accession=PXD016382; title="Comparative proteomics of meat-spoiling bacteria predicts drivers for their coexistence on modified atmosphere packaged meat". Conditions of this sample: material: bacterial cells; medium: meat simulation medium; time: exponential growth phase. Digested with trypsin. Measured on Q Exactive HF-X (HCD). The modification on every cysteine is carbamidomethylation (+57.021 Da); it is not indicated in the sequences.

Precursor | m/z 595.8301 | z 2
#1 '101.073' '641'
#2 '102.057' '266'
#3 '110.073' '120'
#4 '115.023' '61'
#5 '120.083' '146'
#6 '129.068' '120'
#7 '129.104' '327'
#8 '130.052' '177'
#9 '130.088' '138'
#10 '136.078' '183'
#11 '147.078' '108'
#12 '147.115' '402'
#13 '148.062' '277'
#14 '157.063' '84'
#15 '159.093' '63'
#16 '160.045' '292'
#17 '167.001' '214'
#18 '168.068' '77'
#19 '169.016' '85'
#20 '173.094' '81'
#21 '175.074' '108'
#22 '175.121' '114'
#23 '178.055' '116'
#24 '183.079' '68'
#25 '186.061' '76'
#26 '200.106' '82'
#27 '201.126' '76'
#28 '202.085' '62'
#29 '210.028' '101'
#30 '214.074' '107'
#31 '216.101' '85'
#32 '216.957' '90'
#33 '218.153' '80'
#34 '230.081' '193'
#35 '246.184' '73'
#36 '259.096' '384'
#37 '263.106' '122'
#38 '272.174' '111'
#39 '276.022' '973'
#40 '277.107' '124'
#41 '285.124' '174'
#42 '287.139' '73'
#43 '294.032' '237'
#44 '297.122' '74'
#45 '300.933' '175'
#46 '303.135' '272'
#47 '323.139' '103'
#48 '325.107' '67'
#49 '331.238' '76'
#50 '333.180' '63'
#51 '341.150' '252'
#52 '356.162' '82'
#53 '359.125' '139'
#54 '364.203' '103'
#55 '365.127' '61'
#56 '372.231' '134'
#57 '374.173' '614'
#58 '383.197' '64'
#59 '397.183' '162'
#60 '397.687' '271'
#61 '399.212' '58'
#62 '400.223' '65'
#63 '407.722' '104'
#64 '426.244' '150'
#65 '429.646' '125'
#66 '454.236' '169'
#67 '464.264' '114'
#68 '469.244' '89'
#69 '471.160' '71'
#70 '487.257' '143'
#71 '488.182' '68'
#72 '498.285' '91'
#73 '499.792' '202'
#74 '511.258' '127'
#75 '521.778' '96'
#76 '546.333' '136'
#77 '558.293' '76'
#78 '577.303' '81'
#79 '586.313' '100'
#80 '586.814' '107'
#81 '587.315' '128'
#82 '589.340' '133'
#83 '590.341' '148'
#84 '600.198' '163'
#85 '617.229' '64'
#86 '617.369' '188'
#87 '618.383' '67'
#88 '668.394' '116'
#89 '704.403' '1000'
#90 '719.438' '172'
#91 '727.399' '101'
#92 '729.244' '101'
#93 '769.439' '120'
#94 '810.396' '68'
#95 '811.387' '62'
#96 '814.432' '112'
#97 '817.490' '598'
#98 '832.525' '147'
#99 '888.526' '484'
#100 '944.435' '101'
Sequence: SSQAISASQLAK, 99%
Molecular formula: C49H87N15O19 | Precursor mass error: +12.9 ppm | Order not shown by the fragments: S8-Q9
Fragment matches:
- imm Q, 101.073
- y1-H2O, 129.104
- y1-NH3, 130.088
- a2, 147.078
- y1, 147.115
- b2-H2O, 157.063
- b2, 175.074
- y2-NH3, 201.126
- y2, 218.153
- b3-H2O, 285.124
- int. SQA, 287.139
- b3, 303.135
- y3, 331.238
- b4-H2O, 356.162
- b4, 374.173
- int. SQAI, 400.223
- b5-H2O, 469.244
- b5, 487.257
- y10-H2O 2+, 499.792
- y5, 546.333
- prec-NH3 2+, 587.315
- y6, 617.369
- y7, 704.403
- y8, 817.490
- y9, 888.526